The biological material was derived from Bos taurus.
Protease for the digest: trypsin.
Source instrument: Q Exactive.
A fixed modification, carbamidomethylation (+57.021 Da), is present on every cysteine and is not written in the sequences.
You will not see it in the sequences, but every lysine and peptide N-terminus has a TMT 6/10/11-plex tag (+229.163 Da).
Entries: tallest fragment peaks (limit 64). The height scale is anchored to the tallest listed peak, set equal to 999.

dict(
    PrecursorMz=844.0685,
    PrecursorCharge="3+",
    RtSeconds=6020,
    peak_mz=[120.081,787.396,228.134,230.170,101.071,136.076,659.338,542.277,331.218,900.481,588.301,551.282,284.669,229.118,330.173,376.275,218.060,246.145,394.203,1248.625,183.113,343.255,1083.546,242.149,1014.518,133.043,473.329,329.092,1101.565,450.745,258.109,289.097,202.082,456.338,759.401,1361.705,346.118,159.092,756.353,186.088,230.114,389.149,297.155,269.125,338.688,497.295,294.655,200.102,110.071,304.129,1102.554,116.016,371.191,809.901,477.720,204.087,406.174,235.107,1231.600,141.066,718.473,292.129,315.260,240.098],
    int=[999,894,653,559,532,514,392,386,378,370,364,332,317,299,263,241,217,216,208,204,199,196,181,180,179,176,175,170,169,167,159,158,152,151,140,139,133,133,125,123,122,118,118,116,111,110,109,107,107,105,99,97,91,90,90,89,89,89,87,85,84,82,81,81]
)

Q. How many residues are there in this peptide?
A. 20 amino acid residues.

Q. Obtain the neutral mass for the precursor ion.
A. With 1.00728 as the proton mass, (m/z − 1.00728) × 3 = 2529.184 Da.

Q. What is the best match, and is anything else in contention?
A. TPCAQLNSFLQEYGTQGCQV
Probability: 99%

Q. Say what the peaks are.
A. 246.15 y2+; 406.17 y3+; 331.22 b1+; 588.30 b3+; 659.34 b4+; 787.40 b5+; 900.48 b6+; 1014.52 b7+; 1101.57 b8+; 1248.63 b9+; 1361.71 b10+; 228.13 y2-H2O+; 229.12 y2-NH3+; 389.15 y3-NH3+; 1083.55 b8-H2O+; 1231.60 b9-NH3+; 759.40 a5+; 186.09 internal QG; 200.10 internal AQ; 202.08 internal NS; 218.06 internal GC; 230.11 internal TQ; 235.11 internal SF; 240.10 internal QE-H2O; 242.15 internal QL; 258.11 internal QE; 289.10 internal CQ; 346.12 internal QGC; 371.19 internal LQE; 101.07 imm Q; 120.08 imm F; 133.04 imm C(cam); 136.08 imm Y; 230.17 cleaved tag

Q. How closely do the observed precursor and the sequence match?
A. Expected m/z 844.0683; deviation +0.2 ppm.

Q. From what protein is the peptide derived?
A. Complement C4 (C4, P01030), residues 1722 to 1741 (shared; other genes: 1).

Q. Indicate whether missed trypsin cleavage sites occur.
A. It has none.